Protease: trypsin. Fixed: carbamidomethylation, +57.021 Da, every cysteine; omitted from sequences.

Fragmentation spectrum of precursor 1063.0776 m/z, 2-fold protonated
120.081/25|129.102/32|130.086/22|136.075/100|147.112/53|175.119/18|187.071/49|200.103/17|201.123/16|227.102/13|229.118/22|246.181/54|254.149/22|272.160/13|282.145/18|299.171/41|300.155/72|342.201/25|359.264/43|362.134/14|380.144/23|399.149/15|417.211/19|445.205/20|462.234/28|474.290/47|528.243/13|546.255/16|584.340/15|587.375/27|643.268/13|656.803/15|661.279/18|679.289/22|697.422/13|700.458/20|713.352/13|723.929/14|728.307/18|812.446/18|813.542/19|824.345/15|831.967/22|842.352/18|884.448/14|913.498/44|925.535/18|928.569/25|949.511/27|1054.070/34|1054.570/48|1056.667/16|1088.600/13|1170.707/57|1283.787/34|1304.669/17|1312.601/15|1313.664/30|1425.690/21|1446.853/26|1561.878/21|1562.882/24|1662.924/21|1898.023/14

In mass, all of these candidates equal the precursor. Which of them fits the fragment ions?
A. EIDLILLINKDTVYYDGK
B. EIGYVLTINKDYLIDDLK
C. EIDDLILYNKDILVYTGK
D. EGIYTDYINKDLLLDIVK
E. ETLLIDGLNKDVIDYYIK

The peptide is EGIYTDYINKDLLLDIVK (D). Matched b and y ions stand at 3 for A, 5 for B, 2 for C, 25 for D and 2 for E.

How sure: confident
Peak identities:
y1	147.112
y2	246.181
y3	359.264
y4	474.290
y5	587.375
y6	700.458
y7	813.542
y8	928.569
y9	1056.667
y10	1170.707
y11	1283.787
y12	1446.853
y12++	723.929
y13	1561.878
y14	1662.924
y14++	831.967
y15++	913.498
b2	187.071
b3	300.155
b6	679.289
b7	842.352
b11	1312.601
b11++	656.803
b12	1425.690
b12++	713.352
y1-H2O	129.102
y1-NH3	130.086
b3-H2O	282.145
b4-H2O	445.205
b5-H2O	546.255
b6-H2O	661.279
b7-H2O	824.345
a3	272.160
precursor-H2O++	1054.070
internal DL-CO	201.123
internal DL	229.118
internal DLL	342.201
internal YTD-H2O	362.134
internal YTD	380.144
Y immonium	136.075
precursor-H2O++ M+1	1054.570
y13 M+1	1562.882